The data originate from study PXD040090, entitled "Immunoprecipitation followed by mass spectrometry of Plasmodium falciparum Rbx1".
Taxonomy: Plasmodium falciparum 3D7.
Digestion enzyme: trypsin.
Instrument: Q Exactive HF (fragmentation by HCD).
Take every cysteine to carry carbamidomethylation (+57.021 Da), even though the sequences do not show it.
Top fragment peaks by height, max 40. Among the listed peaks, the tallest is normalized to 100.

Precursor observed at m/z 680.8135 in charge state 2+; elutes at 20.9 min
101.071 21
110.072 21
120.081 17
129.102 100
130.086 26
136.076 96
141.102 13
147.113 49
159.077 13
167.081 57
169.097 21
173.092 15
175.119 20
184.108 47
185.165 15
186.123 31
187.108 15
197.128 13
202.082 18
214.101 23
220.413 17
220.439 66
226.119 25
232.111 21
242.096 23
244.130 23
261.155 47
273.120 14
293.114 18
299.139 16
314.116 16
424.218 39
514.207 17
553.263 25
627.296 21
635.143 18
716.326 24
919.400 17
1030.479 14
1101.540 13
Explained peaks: y1 +K = 147.113, y2 +N = 261.155, y3 +Y = 424.218, y4 +E = 553.263, y5 +Y = 716.326, y8 +SNL = 1030.479, y1-H2O = 129.102, y1-NH3 = 130.086, y2-NH3 = 244.130, b2-H2O = 242.096, b3-NH3 = 314.116, b5-H2O = 514.207, b6-H2O = 627.296, b8-H2O = 919.400, a1 = 101.071, a2 = 232.111, internal-AS = 159.077, internal-SN = 202.082, internal-ASN = 273.120, internal-YE = 293.114, Imm-Y = 136.076
Best hit: QMASNLYEYNK (0.99)
Formula: C59H89N15O20S | Theoretical neutral mass: 1359.6129 Da | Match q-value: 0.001 | From protein: Transmembrane emp24 domain-containing protein, putative (PF3D7_0526900, A0A5K1K8K6) | Protein's organism: Plasmodium falciparum | Neutral mass: 1359.612 Da | Residues the ladder does not order: Q1-A3, S4-L6